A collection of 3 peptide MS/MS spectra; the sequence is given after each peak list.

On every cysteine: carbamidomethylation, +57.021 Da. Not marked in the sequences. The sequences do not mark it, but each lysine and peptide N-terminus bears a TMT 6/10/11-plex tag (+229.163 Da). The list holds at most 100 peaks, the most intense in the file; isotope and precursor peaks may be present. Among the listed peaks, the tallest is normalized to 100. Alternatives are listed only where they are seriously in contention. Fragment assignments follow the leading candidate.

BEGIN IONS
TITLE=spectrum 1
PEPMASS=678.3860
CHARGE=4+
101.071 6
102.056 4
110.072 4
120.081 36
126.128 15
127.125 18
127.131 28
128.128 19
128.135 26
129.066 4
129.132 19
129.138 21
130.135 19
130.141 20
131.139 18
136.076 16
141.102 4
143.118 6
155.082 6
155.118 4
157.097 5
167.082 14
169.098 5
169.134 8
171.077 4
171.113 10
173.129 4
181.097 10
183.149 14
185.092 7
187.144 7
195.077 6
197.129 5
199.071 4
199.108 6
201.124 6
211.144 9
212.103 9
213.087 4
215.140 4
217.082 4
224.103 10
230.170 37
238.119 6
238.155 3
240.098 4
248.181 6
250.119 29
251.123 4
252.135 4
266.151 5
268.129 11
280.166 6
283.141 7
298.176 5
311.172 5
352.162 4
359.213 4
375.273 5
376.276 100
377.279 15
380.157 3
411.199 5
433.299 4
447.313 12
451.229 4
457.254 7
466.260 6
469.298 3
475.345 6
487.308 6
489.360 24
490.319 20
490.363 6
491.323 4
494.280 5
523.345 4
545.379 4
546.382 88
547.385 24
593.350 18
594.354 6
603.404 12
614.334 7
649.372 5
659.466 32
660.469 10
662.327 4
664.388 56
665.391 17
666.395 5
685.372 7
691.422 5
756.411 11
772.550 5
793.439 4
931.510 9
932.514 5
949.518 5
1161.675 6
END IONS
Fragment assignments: 376.276 = y1; 546.382 = y3; 664.388 = b4; 230.170 = cleaved tag; 659.466 = y4; 127.131 = tag reporter; 128.135 = tag reporter; 489.360 = y2; 547.385 = y3+i; 129.138 = tag reporter; 130.141 = tag reporter; 128.128 = tag reporter; 129.132 = tag reporter; 130.135 = tag reporter; 131.139 = tag reporter; 593.350 = b3; 127.125 = tag reporter; 665.391 = b4+i; 136.076 = imm. Y; 377.279 = y1+i; 126.128 = tag reporter; 181.097 = PT-H2O internal; 171.113 = VA internal; 660.469 = y4+i; 931.510 = b7-H2O; 283.141 = PGQ internal; 187.144 = TL-CO internal; 199.108 = PT internal; 101.071 = imm. Q; 143.118 = VA-CO internal; 1161.675 = b9; 155.082 = PG internal; 594.354 = b3+i; 201.124 = TV internal; 490.363 = y2+i; 197.129 = TL-H2O internal; 169.098 = AP internal; 666.395 = b4+2i; 932.514 = b7-H2O+i; 494.280 = b2; 949.518 = b7; 772.550 = y5; 411.199 = PGQQ internal; 173.129 = TV-CO internal; 215.140 = TL internal; 141.102 = AP-CO internal
Suggested sequence: YTVAPTSLVVS(ph)PGQQTLLGLK
ID confidence: 0.90
Modified residues: phosphorylation on S11; Theoretical neutral mass: 2709.5124 Da

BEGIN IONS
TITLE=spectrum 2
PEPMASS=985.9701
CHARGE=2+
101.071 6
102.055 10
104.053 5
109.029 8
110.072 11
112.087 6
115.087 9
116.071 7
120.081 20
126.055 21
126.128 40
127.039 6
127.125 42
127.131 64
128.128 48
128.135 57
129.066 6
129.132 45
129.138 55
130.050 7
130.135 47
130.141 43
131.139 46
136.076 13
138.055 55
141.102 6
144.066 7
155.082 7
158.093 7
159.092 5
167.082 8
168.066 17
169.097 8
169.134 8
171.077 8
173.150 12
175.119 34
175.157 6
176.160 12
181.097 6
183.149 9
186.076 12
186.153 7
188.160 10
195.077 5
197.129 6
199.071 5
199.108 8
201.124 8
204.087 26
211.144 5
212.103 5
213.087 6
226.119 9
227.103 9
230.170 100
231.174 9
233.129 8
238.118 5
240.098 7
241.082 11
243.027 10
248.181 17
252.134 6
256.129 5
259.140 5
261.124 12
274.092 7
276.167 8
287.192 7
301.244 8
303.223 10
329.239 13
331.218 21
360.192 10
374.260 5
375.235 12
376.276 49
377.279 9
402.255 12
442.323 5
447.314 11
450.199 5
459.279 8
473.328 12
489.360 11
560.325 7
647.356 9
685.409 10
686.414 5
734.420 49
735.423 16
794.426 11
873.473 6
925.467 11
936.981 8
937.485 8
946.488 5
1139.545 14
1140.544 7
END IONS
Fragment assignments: 230.170 = cleaved tag; 127.131 = tag reporter; 128.135 = tag reporter; 129.138 = tag reporter; 734.420 = y6; 128.128 = tag reporter; 130.135 = tag reporter; 131.139 = tag reporter; 129.132 = tag reporter; 130.141 = tag reporter; 127.125 = tag reporter; 126.128 = tag reporter; 175.119 = y1; 331.218 = b1; 120.081 = imm. F; 735.423 = y6+i; 1139.545 = b9-H3PO4; 136.076 = imm. Y; 402.255 = b2; 375.235 = y3; 925.467 = b7; 794.426 = b6; 303.223 = a1; 360.192 = PYV internal; 231.174 = cleaved tag+i; 647.356 = b5; 937.485 = prec-H3PO4^2+i; 936.981 = prec-H3PO4^2; 459.279 = b3; 276.167 = y2; 560.325 = b4; 158.093 = y1-NH3; 1140.544 = b9-H3PO4+i; 112.087 = imm. R-NH3; 104.053 = imm. M; 259.140 = y2-NH3; 374.260 = a2
Suggested sequence: TAGTSFMMT(ph)PYVVTR
ID confidence: 0.99
Modified residues: phosphorylation on T9; Theoretical neutral mass: 1969.9246 Da

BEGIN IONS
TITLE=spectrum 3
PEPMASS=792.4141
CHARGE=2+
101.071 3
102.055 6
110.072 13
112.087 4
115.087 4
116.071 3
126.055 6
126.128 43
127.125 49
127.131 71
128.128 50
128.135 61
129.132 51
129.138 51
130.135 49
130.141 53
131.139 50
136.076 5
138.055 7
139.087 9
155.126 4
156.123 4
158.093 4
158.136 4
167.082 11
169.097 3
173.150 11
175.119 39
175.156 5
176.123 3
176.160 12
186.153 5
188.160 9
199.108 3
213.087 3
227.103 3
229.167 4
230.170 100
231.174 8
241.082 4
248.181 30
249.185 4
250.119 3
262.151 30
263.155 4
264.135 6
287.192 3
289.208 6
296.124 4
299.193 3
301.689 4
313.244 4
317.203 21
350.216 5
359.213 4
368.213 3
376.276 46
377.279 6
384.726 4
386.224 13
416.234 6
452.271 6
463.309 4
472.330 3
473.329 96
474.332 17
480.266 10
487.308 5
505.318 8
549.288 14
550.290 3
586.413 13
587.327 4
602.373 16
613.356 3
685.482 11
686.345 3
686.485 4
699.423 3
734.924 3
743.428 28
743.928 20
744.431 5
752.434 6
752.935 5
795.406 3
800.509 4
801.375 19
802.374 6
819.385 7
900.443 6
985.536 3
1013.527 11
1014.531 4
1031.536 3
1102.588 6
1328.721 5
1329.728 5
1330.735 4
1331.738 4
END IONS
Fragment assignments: 230.170 = cleaved tag; 473.329 = y2; 127.131 = tag reporter; 128.135 = tag reporter; 130.141 = tag reporter; 129.138 = tag reporter; 129.132 = tag reporter; 131.139 = tag reporter; 128.128 = tag reporter; 127.125 = tag reporter; 130.135 = tag reporter; 376.276 = y1; 126.128 = tag reporter; 743.428 = prec-H3PO4^2; 317.203 = b1; 743.928 = prec-H3PO4^2+i; 801.375 = b5-H3PO4; 474.332 = y2+i; 549.288 = b3-H3PO4; 110.072 = imm. H; 586.413 = y3; 1013.527 = b7-H3PO4; 685.482 = y4; 480.266 = b2; 231.174 = cleaved tag+i; 900.443 = b6-H3PO4; 452.271 = a2; 802.374 = b5-H3PO4+i; 377.279 = y1+i; 289.208 = a1; 136.076 = imm. Y; 744.431 = prec-H3PO4^2+2i; 800.509 = y5; 1014.531 = b7-H3PO4+i; 686.485 = y4+i; 550.290 = b3-H3PO4+i; 686.345 = b4-H3PO4
Suggested sequence: SYS(ph)HDVLPK
ID confidence: 0.99
Modified residues: phosphorylation on S3; Theoretical neutral mass: 1582.8162 Da

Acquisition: Derived from Homo sapiens. For these measurements the instrument was Q Exactive.